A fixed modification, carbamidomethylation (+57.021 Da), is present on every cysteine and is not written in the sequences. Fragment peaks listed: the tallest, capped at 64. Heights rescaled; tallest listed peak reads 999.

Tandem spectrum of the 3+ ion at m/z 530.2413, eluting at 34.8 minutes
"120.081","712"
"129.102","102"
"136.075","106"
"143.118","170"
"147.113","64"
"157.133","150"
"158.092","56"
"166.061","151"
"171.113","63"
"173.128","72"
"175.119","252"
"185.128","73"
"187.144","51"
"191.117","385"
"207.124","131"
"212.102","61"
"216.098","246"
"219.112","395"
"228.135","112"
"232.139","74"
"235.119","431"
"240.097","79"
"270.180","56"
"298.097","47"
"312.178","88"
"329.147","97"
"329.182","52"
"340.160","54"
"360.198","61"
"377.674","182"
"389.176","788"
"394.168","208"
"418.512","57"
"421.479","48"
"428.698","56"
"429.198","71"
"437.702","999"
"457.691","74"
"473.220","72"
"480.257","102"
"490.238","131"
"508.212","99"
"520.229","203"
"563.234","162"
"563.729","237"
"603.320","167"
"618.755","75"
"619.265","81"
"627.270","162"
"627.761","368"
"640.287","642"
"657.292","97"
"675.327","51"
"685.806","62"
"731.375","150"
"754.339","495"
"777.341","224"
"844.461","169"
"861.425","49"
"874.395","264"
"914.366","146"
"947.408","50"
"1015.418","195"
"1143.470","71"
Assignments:
y1 +R: 175.119
y2 +G: 232.139
y3 +Q: 360.198
y4 +C: 520.229
y5 +H: 657.292
y5^2: 329.147
y6 +P: 754.339
y6^2: 377.674
y7 +C: 914.366
y7^2: 457.691
y8 +T: 1015.418
y8^2: 508.212
y9 +Q: 1143.470
y11^2 +VQ: 685.806
b2 +FA: 219.112
y1-NH3: 158.092
y9-H2O^2: 563.234
y9-NH3^2: 563.729
y10-H2O^2: 627.270
y10-NH3^2: 627.761
a2: 191.117
internal-AV-CO: 143.118
internal-AV: 171.113
internal-PH-CO: 207.124
internal-VQ: 228.135
internal-PH: 235.119
internal-HC: 298.097
imm F: 120.081
Best hit: FAVQQTCPHCQGR
Conf.: almost certain
PTMs: only the fixed ones
Molecular formula: C65H101N23O20S2
Precursor error: -0.9 ppm
Matched intensity: 49%
Bond coverage: 10 of 12
Neutral mass: 1587.702 Da
Specificity: one end was not made by the enzyme

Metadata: Digestion of the proteins employed trypsin. Fragmentation was carried out by HCD, with Q Exactive as the instrument.